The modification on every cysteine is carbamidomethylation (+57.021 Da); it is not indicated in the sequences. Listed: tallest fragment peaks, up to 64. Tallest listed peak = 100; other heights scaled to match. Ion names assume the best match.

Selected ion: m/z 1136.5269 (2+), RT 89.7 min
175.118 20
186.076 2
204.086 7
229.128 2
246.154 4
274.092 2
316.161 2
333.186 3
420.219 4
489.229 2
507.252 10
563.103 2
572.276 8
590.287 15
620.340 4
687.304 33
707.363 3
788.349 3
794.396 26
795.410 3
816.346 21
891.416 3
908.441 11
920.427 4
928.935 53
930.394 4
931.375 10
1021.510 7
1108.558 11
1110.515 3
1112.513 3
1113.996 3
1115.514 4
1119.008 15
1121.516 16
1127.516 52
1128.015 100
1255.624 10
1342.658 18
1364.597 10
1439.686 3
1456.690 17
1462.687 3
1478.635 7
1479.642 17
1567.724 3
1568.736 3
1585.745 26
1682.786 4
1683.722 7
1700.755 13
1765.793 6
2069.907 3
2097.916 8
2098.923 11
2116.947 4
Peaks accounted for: 175.118 (y1 +R); 246.154 (y2 +A); 333.186 (y3 +S); 420.219 (y4 +S); 507.252 (y5 +S); 620.340 (y6 +L); 707.363 (y7 +S); 794.396 (y8 +S); 908.441 (y9 +N); 1021.510 (y10 +L); 1108.558 (y11 +S); 1255.624 (y12 +F); 1342.658 (y13 +S); 1456.690 (y14 +N); 1585.745 (y15 +E); 1700.755 (y16 +D); 928.935 (y17++ +R); 572.276 (b6); 687.304 (b7 +D); 816.346 (b8 +E); 930.394 (b9 +N); 1364.597 (b13); 1478.635 (b14 +N); 1765.793 (b17 +SSL); 2097.916 (b21); 229.128 (y2-NH3); 316.161 (y3-NH3); 891.416 (y9-NH3); 1439.686 (y14-NH3); 1567.724 (y15-H2O); 1568.736 (y15-NH3); 1683.722 (y16-NH3); 920.427 (y17-NH3++); 2098.923 (y20-NH3); 788.349 (a8); 1127.516 (p-H2O++); 1128.015 (p-NH3++)
Best match: GVSGDRDENSFSLNSSLSSSAR
Reliability: very strong, 99%
Modifications: none | Formula: C90H146N30O39 | Precursor mass error: +1.3 ppm | Share of listed intensity explained: 82% | Bond coverage: 17 of 21 | Neutral mass: 2271.039 Da | Stretches of unproven order: G1-D5

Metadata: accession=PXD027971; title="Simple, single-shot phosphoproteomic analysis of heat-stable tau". Species in the dataset: Macaca mulatta and Rattus norvegicus. Sample details: material: dorsolateral prefrontal cortex; time: 28.6 years of age; age group: aged; extract: heat-stable fraction, total lysate (unenriched). Peptides were generated by digestion with trypsin. The spectra were recorded on Q Exactive.